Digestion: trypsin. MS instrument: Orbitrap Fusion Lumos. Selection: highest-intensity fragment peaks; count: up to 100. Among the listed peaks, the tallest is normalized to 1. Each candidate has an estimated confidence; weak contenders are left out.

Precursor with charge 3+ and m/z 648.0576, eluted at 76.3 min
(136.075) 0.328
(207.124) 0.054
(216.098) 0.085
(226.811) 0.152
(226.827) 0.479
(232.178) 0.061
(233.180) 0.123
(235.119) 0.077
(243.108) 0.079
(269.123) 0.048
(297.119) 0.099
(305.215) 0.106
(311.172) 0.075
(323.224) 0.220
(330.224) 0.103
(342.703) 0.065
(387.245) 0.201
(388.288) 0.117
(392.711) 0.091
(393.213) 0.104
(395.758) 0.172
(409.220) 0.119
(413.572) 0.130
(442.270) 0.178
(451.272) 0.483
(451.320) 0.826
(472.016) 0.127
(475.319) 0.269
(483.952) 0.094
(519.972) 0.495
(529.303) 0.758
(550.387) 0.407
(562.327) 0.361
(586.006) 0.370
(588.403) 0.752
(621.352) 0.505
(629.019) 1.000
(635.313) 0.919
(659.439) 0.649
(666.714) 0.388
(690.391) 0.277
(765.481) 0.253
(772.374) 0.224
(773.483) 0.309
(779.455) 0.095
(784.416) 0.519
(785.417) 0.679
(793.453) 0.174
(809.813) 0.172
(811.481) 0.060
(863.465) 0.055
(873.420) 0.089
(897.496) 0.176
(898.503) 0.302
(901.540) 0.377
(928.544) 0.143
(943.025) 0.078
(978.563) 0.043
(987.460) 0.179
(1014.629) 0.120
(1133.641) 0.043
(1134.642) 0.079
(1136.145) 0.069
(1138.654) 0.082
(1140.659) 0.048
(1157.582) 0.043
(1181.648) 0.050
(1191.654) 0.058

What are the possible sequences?
[+304.2071]-GLLANQLYSQVK[+304.2071] (confident, 99%)

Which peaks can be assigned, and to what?
136.08 Imm-Y; 305.22 whole tag; 451.32 y1; 475.32 b2; 550.39 y2; 588.40 b3; 659.44 b4; 765.48 y4; 773.48 b5; 901.54 b6; 928.54 y5; 1014.63 b7